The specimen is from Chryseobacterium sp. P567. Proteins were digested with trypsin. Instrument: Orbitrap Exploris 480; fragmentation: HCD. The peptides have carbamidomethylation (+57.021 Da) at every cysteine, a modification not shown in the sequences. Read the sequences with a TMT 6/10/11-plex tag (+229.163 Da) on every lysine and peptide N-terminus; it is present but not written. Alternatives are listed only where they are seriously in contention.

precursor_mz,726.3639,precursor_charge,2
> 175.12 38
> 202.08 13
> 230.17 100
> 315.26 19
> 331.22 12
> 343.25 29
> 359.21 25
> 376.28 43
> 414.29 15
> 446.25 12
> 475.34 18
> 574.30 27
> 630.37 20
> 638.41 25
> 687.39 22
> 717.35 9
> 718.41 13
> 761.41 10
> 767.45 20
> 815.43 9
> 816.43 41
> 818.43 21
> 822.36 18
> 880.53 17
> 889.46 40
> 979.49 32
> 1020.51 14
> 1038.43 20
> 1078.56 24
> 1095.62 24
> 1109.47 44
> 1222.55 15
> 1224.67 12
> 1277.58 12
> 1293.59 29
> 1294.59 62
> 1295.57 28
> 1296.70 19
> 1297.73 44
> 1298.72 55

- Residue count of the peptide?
  Length: 11 residues.

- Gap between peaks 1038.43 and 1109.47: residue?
  Measured gap 71.04 versus residue mass 71.04: a match to alanine (A).

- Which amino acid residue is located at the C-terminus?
  Arginine (R).

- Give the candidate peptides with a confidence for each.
  LASEMGAMQER
Est. probability: 0.99

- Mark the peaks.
  m/z 230.17: cleaved tag
m/z 1109.47: y10
m/z 889.46: b7
m/z 175.12: y1
m/z 343.25: b1
m/z 818.43: b6
m/z 630.37: b4
m/z 1038.43: y9
m/z 315.26: a1
m/z 822.36: y7
m/z 414.29: b2
m/z 1020.51: b8
m/z 761.41: b5
m/z 717.35: prec-18^2+